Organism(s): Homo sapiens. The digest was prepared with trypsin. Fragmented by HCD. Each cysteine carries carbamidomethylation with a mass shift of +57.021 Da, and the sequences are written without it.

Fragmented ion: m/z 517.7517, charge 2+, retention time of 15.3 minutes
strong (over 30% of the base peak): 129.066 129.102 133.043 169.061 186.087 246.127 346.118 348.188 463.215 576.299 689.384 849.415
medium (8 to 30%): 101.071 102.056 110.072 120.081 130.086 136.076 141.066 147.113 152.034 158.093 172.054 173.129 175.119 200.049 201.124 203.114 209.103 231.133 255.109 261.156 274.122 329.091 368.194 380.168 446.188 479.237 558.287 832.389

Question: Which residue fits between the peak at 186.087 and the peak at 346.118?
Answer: With a residue mass of 160.031, cysteine (C) with carbamidomethylation matches the gap of 160.031.

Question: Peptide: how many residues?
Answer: Length: 9 residues.

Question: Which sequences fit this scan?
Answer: GQCIIN(deam)SNK
Estimated confidence: confident, 99%
Alternatives: none

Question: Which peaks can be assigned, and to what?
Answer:
101.071  Q immonium
129.102  y1-H2O
130.086  y1-NH3
133.043  C(cam) immonium
147.113  y1
158.093  a2
169.061  b2-NH3
186.087  b2
246.127  internal CI-CO
261.156  y2
274.122  internal CI
329.091  b3-NH3
346.118  b3
348.188  y3
446.188  y4-NH3
463.215  y4
558.287  y5-H2O
576.299  y5
689.384  y6
832.389  y7-NH3
849.415  y7

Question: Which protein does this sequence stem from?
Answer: Afamin (AFM, P43652), residues 311 to 319.

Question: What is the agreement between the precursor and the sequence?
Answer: The error is +2.5 ppm relative to the theoretical m/z of 517.7504.

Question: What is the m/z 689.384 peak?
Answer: Assignment for m/z 689.384: y6, i.e. the last 6 residues (IINSNK), charge 1+.